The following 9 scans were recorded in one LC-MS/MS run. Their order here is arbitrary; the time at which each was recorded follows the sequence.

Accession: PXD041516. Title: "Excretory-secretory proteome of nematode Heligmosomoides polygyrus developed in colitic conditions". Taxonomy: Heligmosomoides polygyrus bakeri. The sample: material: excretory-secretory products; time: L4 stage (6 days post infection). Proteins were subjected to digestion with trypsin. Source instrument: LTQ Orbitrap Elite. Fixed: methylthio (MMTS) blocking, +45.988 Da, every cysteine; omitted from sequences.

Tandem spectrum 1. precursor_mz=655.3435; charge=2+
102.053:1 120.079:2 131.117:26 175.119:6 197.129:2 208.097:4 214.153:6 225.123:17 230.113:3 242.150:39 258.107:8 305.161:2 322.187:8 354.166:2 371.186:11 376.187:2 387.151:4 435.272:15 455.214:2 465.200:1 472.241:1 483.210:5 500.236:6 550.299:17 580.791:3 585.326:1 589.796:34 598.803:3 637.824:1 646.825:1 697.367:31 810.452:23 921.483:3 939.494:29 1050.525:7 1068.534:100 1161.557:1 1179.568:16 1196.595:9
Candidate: IQEELFDIFR - 0.99
Fragment assignments:
120.08 → Imm-F
175.12 → y1
214.15 → a2
225.12 → b2-NH3
230.11 → int(QE-CO)
242.15 → b2
258.11 → int(QE)
305.16 → y2-NH3
322.19 → y2
354.17 → b3-NH3
376.19 → int(LFD)
387.15 → int(QEE)
435.27 → y3
472.24 → a4
483.21 → b4-NH3
500.24 → b4
550.30 → y4
589.80 → y9-H2O++
598.80 → y9++
646.83 → prec-NH3++
697.37 → y5
810.45 → y6
921.48 → y7-H2O
939.49 → y7
1050.53 → y8-H2O
1068.53 → y8
1179.57 → y9-NH3
1196.60 → y9
Eluted at 136.2 min

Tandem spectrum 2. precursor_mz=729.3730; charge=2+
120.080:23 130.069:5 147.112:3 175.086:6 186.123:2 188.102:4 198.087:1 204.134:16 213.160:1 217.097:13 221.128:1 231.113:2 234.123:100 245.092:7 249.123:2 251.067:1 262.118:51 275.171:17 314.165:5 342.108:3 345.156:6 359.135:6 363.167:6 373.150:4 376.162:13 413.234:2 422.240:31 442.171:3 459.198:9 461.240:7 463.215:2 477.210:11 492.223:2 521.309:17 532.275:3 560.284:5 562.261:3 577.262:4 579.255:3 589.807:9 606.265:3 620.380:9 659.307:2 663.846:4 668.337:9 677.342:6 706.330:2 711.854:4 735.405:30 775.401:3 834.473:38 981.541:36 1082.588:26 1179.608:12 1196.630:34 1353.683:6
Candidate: NFNTFVDVVFAGK - 0.99
Fragment assignments:
120.08 → Imm-F
147.11 → y1
186.12 → y2-H2O
204.13 → y2
221.13 → int(TF-CO)
231.11 → int(TF-H2O)
234.12 → a2
245.09 → b2-NH3
249.12 → int(TF)
262.12 → b2
275.17 → y3
345.16 → int(FNT-H2O)
359.14 → b3-NH3
363.17 → int(FNT)
376.16 → b3
422.24 → y4
459.20 → b4-H2O
461.24 → int(FVDV)
463.22 → int(TFVD)
477.21 → b4
521.31 → y5
606.27 → b5-H2O
620.38 → y6
663.85 → y12-NH3++
735.41 → y7
834.47 → y8
981.54 → y9
1082.59 → y10
1179.61 → y11-NH3
1196.63 → y11
Eluted at 140.2 min

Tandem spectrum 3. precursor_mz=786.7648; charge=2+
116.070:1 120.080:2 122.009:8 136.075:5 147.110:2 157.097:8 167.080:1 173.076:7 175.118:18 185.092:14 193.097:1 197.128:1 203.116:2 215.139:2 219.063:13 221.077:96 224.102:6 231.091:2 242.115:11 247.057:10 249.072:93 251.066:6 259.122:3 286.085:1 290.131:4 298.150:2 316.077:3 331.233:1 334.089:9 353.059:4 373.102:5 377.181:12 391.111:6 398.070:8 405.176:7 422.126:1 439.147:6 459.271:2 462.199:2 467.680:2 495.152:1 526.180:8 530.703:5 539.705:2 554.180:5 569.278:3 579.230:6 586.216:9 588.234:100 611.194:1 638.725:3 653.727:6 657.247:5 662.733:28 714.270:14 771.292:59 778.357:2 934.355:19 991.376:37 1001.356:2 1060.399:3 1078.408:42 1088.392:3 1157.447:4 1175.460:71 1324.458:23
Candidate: CVCPSGYGGAFCDR - 0.99
Fragment assignments:
120.08 → Imm-F
122.01 → a1
136.08 → Imm-Y
157.10 → int(PS-CO)
167.08 → int(PS-H2O)
175.12 → y1
185.09 → int(PS)
219.06 → int(CP-CO)
221.08 → a2
224.10 → int(PSG-H2O)
242.12 → int(PSG)
247.06 → int(CP)
249.07 → b2
316.08 → int(CPS-H2O)
334.09 → int(CPS)
391.11 → int(CPSG)
398.07 → b3
405.18 → int(PSGY)
439.15 → y3
462.20 → int(PSGYG)
467.68 → y8++
530.70 → y10-H2O++
539.71 → y10++
579.23 → y11-H2O++
586.22 → y4
588.23 → y11++
653.73 → y12-H2O++
657.25 → y5
662.73 → y12++
714.27 → y6
771.29 → y7
934.36 → y8
991.38 → y9
1060.40 → y10-H2O
1078.41 → y10
1157.45 → y11-H2O
1175.46 → y11
1324.46 → y12
Eluted at 112.2 min

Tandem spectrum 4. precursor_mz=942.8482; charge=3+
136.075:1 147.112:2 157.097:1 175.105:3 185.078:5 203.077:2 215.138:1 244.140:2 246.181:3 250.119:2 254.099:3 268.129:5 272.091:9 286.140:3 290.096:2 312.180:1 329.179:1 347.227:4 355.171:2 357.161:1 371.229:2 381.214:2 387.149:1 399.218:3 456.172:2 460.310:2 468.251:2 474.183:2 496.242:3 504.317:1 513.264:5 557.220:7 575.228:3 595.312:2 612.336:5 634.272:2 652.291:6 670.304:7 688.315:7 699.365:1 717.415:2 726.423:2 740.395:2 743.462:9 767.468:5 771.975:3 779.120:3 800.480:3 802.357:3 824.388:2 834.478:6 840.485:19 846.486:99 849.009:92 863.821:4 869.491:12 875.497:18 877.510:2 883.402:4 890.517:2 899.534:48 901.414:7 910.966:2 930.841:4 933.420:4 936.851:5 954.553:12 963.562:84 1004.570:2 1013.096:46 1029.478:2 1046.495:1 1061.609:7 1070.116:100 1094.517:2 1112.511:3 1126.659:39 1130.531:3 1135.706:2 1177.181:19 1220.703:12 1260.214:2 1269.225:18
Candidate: DSSPSTLNVQTPGGPPRPVATPPLLTVK - 0.99
Fragment assignments:
147.11 → y1
215.14 → int(TL)
246.18 → y2
268.13 → int(PST-H2O)
272.09 → b3-H2O
286.14 → int(PST)
290.10 → b3
329.18 → int(TLN)
347.23 → y3
387.15 → b4
456.17 → b5-H2O
460.31 → y4
474.18 → b5
513.26 → int(PSTLN)
557.22 → b6-H2O
575.23 → b6
612.34 → int(PSTLNV)
670.30 → b7-H2O
688.32 → b7
743.46 → y14++
771.98 → y15++
800.48 → y16++
802.36 → b8
840.49 → y17-NH3++
846.49 → y25+++
849.01 → y17++
875.50 → y26+++
890.52 → y18-H2O++
899.53 → y18++
901.41 → b9
936.85 → prec-H2O+++
954.55 → y19-H2O++
963.56 → y19++
1004.57 → y20-NH3++
1013.10 → y20++
1029.48 → b10
1061.61 → y21-NH3++
1070.12 → y21++
1112.51 → b11-H2O
1126.66 → y22++
1130.53 → b11
1135.71 → y11
1177.18 → y23++
1220.70 → y24++
1260.21 → y25-H2O++
1269.23 → y25++
Eluted at 106.3 min

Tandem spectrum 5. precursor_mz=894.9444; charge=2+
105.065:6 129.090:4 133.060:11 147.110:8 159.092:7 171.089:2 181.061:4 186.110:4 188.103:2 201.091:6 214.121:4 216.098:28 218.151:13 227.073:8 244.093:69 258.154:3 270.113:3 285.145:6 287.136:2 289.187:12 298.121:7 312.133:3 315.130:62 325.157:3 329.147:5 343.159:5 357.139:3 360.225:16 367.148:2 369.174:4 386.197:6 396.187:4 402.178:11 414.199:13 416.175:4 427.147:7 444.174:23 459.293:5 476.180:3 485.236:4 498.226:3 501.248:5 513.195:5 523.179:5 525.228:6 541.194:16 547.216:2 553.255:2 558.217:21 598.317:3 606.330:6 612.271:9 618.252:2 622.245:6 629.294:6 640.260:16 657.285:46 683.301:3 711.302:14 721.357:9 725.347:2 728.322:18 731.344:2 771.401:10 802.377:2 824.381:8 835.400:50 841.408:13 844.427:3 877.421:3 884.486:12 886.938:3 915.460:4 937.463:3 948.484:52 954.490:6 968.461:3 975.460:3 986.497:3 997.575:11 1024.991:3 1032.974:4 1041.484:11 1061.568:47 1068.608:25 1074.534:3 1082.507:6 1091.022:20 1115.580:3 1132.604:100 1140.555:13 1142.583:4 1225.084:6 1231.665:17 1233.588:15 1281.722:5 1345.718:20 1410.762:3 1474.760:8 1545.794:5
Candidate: DQAENVALINDM[Oxidation]VAAAK - 0.99
Fragment assignments:
214.12 → int(NV)
216.10 → a2
218.15 → y2
244.09 → b2
287.14 → a3
289.19 → y3
315.13 → b3
329.15 → int(QAE)
343.16 → int(ENV)
360.23 → y4
414.20 → int(AENV)
427.15 → b4-NH3
444.17 → b4
459.29 → y5
476.18 → int(NDM[Oxidation]V)
541.19 → b5-NH3
558.22 → b5
606.33 → y6
629.29 → a6
640.26 → b6-NH3
657.29 → b6
711.30 → b7-NH3
721.36 → y7
728.32 → b7
771.40 → y8-CH4SO
824.38 → b8-NH3
835.40 → y8
841.41 → b8
884.49 → y9-CH4SO
937.46 → b9-NH3
948.48 → y9
954.49 → b9
997.58 → y10-CH4SO
1061.57 → y10
1068.61 → y11-CH4SO
1115.58 → y11-NH3
1132.60 → y11
1231.67 → y12
1281.72 → y13-CH4SO
1345.72 → y13
1410.76 → y14-CH4SO
1474.76 → y14
1545.79 → y15
Eluted at 81.9 min

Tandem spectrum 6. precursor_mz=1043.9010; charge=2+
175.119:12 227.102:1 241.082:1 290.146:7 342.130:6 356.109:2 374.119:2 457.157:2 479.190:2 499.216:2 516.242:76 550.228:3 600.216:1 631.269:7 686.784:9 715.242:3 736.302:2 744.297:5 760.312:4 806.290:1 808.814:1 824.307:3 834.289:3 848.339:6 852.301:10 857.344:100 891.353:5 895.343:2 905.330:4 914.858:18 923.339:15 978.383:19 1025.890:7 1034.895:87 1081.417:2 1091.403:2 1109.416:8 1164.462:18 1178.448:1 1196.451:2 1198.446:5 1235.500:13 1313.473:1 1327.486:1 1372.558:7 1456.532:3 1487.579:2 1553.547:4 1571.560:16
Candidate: EEDPEDHAWSMEDPEDR - 0.99
Fragment assignments:
175.12 → y1
227.10 → int(PE)
241.08 → b2-H2O
290.15 → y2
342.13 → int(EDP)
356.11 → b3-H2O
374.12 → b3
457.16 → int(DPED)
479.19 → int(PEDH)
499.22 → y4-NH3
516.24 → y4
550.23 → int(PEDHA)
600.22 → b5
631.27 → y5
686.78 → y11++
715.24 → b6
736.30 → int(PEDHAW)
744.30 → y12++
760.31 → y6
808.81 → y13++
824.31 → a7
834.29 → b7-H2O
848.34 → y14-H2O++
852.30 → b7
857.34 → y14++
891.35 → y7
895.34 → a8
905.33 → b8-H2O
914.86 → y15++
923.34 → b8
978.38 → y8
1034.90 → prec-H2O++
1081.42 → a9
1091.40 → b9-H2O
1109.42 → b9
1164.46 → y9
1178.45 → b10-H2O
1196.45 → b10
1235.50 → y10
1327.49 → b11
1372.56 → y11
1456.53 → b12
1487.58 → y12
1553.55 → b13-H2O
1571.56 → b13
Eluted at 72.7 min

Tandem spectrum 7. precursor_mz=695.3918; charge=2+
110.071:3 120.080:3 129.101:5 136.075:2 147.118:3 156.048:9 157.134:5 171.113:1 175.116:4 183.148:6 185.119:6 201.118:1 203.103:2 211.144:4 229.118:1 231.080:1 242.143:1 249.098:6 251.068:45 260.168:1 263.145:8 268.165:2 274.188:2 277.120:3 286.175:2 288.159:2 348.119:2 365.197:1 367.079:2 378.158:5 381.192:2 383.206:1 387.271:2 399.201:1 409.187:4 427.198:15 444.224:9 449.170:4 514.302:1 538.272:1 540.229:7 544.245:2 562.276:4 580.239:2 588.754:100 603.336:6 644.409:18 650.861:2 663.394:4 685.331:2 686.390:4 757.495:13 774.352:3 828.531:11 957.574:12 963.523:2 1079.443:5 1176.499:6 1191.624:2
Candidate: ALTM[Oxidation]EALGSIIVR - 0.99
Fragment assignments:
157.13 → a2
268.17 → b3-H2O
274.19 → y2
286.18 → b3
387.27 → y3
449.17 → int(TM[Oxidation]EA)
544.25 → b5-H2O
603.34 → y11++
644.41 → y6
663.39 → prec-CH4SO++
686.39 → prec-H2O++
757.50 → y7
828.53 → y8
957.57 → y9
Eluted at 103.1 min

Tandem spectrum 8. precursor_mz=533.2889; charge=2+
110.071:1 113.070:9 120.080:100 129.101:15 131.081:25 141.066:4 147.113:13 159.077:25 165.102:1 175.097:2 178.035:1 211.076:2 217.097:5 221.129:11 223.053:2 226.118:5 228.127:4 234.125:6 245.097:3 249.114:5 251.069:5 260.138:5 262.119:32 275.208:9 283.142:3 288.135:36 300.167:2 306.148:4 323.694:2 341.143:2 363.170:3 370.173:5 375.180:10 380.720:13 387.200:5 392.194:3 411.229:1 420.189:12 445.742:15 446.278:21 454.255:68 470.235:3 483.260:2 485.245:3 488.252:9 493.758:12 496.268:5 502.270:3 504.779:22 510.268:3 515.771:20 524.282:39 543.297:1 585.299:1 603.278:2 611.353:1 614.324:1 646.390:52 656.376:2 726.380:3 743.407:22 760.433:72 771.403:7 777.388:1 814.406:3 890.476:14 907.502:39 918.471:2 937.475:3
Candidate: GTFNLSGNKK - 0.99
Fragment assignments:
120.08 → Imm-F
129.10 → y1-H2O
131.08 → a2
141.07 → b2-H2O
147.11 → y1
159.08 → b2
234.13 → int(FN-CO)
262.12 → int(FN)
275.21 → y2
288.14 → b3-H2O
300.17 → int(GNK)
306.15 → b3
380.72 → y7++
387.20 → int(SGNK)
392.19 → a4
420.19 → b4
445.74 → y8-NH3++
446.28 → y4
454.26 → y8++
496.27 → y9-NH3++
504.78 → y9++
524.28 → prec-H2O++
603.28 → b6-NH3
646.39 → y6
743.41 → y7-NH3
760.43 → y7
890.48 → y8-NH3
907.50 → y8
Eluted at 38.8 min

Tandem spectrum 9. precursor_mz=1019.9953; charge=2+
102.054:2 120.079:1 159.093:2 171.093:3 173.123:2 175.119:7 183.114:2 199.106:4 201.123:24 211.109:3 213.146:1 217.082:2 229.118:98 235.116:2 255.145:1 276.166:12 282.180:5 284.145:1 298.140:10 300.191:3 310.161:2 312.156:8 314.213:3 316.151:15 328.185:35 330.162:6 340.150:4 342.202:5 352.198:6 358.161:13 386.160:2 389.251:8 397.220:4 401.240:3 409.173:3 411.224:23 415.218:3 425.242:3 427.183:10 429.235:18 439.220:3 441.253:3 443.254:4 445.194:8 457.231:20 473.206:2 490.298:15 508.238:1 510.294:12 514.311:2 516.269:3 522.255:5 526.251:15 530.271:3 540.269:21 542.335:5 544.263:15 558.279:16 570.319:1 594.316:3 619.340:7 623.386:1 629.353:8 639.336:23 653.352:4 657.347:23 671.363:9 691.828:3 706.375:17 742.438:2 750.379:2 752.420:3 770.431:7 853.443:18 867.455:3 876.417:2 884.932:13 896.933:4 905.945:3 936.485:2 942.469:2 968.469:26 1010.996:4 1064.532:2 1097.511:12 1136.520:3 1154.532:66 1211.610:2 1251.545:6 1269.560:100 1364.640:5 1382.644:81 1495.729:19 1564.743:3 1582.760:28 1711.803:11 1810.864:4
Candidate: VEVESLLDGEDFSETLTR - 0.99
Fragment assignments:
102.05 → Imm-E
120.08 → Imm-F
175.12 → y1
201.12 → a2
211.11 → b2-H2O
217.08 → int(ES)
229.12 → b2
276.17 → y2
298.14 → int(VES-H2O)
300.19 → a3
316.15 → int(VES)
328.19 → b3
340.15 → int(EVE-H2O)
342.20 → int(LLD)
358.16 → int(EVE)
389.25 → y3
429.24 → a4
439.22 → b4-H2O
445.19 → int(EVES)
457.23 → b4
490.30 → y4
516.27 → a5
526.25 → b5-H2O
544.26 → b5
619.34 → y5
629.35 → a6
639.34 → b6-H2O
657.35 → b6
691.83 → y12++
706.38 → y6
742.44 → a7
752.42 → b7-H2O
770.43 → b7
853.44 → y7
867.46 → b8-H2O
896.93 → y16-H2O++
905.95 → y16++
942.47 → b9
968.47 → y8
1011.00 → prec-H2O++
1097.51 → y9
1136.52 → y10-H2O
1154.53 → y10
1251.55 → y11-H2O
1269.56 → y11
1364.64 → y12-H2O
1382.64 → y12
1495.73 → y13
1564.74 → y14-H2O
1582.76 → y14
1711.80 → y15
1810.86 → y16
Likely co-fragmented peptide: LGVPTEETFQSVDLFEAR (2+), giving y6 750.38, y8 936.49, y9 1064.53, y10 1211.61
Eluted at 130.7 min